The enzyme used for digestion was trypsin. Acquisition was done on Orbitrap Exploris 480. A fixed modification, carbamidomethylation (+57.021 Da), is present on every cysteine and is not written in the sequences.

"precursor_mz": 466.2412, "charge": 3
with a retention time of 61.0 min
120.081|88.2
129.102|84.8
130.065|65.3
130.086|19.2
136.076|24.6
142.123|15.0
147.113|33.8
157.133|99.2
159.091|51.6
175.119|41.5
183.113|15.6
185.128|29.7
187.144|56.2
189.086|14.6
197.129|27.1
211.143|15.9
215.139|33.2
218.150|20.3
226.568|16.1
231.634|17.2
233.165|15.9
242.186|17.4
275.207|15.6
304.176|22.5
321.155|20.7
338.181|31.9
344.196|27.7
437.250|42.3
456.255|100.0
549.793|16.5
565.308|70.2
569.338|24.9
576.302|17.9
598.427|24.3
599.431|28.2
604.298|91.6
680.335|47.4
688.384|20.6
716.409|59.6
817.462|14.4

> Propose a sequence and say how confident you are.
{"RFWNLDGAVYR": "99%"}

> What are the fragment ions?
604.298 b4 | 120.081 immonium F | 565.308 y5 | 159.091 immonium W | 680.335 y6 | 437.250 y3 | 175.119 y1 | 338.181 y2 | 136.076 immonium Y | 304.176 b2 | 321.155 y2-NH3 | 576.302 a4

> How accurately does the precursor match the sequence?
The error is -2.1 ppm, given a calculated m/z of 466.2422.

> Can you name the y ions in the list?
y1, y2, y3, y5 and y6.

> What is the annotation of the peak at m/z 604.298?
The ion observed at m/z 604.298 is b4. It represents the first 4 residues (RFWN), charge 1+.

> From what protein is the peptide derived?
Uncharacterized protein, gamma-carboxymuconolactone decarboxylase subunit like protein (Ferpe_0427, H9UAM4), residues 33 to 43.